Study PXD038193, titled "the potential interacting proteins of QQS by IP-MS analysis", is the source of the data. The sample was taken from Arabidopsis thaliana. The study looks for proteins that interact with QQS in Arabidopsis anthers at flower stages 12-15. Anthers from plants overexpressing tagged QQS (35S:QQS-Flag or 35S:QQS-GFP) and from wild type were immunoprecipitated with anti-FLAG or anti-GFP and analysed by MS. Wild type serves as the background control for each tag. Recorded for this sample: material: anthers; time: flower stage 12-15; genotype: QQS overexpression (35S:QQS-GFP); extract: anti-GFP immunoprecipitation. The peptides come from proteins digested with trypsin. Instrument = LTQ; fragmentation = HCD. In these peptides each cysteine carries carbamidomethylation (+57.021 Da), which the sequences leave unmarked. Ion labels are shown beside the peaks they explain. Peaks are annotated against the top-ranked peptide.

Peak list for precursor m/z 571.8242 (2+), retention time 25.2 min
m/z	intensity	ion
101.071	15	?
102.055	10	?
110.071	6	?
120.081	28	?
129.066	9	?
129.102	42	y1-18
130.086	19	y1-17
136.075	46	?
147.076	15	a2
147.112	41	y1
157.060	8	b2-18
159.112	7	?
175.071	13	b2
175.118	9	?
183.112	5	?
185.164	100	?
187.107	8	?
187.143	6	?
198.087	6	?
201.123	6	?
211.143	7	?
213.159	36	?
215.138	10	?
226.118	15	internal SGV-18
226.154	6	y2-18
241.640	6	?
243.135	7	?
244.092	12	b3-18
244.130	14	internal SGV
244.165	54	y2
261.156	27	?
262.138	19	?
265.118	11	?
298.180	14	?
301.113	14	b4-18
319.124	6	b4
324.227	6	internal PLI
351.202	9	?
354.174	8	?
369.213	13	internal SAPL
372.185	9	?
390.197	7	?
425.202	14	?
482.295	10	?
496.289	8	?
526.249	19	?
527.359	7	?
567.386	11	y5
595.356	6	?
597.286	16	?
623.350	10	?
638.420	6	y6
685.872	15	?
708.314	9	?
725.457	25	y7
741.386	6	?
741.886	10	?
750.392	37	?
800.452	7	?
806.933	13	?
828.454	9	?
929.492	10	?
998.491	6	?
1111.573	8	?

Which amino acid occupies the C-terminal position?
K = lysine.

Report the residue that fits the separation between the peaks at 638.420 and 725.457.
Delta = 87.037; match: serine (S) (residue mass 87.032).

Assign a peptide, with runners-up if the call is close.
SSSGVSAPLIPK (0.99)

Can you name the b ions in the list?
b2 and b4.

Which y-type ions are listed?
y1, y2, y5, y6 and y7.

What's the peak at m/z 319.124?
The peak at m/z 319.124 is assigned to b4, which represents the first 4 residues (SSSG), charge 1+.

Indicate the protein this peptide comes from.
Copper transporter 5 (COPT5, Q93VM8), residues 66 to 77.